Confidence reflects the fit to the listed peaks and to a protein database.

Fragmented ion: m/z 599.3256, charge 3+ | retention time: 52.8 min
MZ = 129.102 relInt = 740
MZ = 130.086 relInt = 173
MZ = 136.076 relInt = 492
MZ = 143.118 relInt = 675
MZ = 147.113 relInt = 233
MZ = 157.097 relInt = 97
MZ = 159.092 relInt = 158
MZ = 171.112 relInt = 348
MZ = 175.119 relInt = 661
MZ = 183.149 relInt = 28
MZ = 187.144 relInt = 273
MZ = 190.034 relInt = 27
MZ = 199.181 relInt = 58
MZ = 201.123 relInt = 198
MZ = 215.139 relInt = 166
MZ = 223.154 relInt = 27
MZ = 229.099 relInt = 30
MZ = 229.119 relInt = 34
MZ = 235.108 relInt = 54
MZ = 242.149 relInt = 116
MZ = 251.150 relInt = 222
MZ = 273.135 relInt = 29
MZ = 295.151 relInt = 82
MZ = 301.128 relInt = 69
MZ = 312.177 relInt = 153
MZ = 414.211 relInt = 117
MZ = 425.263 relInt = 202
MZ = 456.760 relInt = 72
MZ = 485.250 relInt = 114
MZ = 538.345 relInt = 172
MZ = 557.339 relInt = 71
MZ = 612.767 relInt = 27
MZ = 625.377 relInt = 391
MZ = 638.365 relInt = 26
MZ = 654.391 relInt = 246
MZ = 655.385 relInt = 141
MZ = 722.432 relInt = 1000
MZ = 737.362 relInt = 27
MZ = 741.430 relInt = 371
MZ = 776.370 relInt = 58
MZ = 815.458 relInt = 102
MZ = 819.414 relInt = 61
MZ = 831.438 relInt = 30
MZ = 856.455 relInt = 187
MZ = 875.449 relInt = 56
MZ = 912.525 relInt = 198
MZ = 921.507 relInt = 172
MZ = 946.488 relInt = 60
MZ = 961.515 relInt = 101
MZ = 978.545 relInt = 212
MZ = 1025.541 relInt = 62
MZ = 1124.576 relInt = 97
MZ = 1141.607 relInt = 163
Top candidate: GLAYLHYGAQPSIIHR
Match confidence: firm, 99%
Close rivals: n/a
Calculated monoisotopic mass: 1794.9529 Da
Protein match: Probable LRR receptor-like serine/threonine-protein kinase RKF3 (RKF3, P93050)
Position in protein: 396-411
Neutral mass: 1794.955 Da
Fragment assignments: imm(Y) = 136.076, a2 = 143.118, b2 = 171.112, y1 = 175.119, int SI = 201.123, int LH-CO = 223.154, int AY = 235.108, b3 = 242.149, int LH = 251.150, int HY-CO = 273.135, y2-NH3 = 295.151, int HY = 301.128, y2 = 312.177, int YLH = 414.211, y3 = 425.263, int AYLH = 485.250, y4 = 538.345, y5 = 625.377, y6 = 722.432, b8 = 875.449, b9 = 946.488, y9-NH3 = 961.515, y9 = 978.545, y10-NH3 = 1124.576, y10 = 1141.607

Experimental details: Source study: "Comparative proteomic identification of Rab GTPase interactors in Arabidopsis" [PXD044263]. The sample originates from Arabidopsis thaliana. Recorded for this sample: strain: Col-0; material: roots; treatment: naphthyl acetic acid; dose: 5 µM; time: 3 days after treatment (17 days growth); medium: 0.3x Murashige and Skoog, 1% sucrose, liquid; extract: anti-GFP co-immunoprecipitation of crosslinked microsomes. Protease for the digest: trypsin. The peptides were measured on Q Exactive.